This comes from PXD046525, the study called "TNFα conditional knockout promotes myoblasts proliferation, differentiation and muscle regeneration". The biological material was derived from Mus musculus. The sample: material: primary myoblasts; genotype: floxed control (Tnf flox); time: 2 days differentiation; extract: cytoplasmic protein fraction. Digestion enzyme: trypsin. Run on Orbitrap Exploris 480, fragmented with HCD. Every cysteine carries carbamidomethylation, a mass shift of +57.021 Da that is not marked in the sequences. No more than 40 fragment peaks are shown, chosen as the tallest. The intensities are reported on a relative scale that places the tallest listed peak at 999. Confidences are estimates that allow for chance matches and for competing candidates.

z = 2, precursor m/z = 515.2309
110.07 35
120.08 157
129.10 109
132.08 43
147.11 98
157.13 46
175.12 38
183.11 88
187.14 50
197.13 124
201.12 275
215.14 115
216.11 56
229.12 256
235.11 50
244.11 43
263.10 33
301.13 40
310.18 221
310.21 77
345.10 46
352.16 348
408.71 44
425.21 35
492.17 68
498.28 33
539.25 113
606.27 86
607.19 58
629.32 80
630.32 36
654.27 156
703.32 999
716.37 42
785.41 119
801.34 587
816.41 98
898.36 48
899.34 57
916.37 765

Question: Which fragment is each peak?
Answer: 120.08 immonium F, 129.10 y1-H2O, 147.11 y1, 201.12 a2, 229.12 b2, 235.11 internal DF-CO, 263.10 internal DF, 310.18 y2, 345.10 internal DND, 425.21 y3, 492.17 internal DFDN, 539.25 y4, 654.27 y5, 801.34 y6, 898.36 y7-H2O, 899.34 y7-NH3, 916.37 y7

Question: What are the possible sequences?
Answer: IDFDNDYK
Certainty: 0.99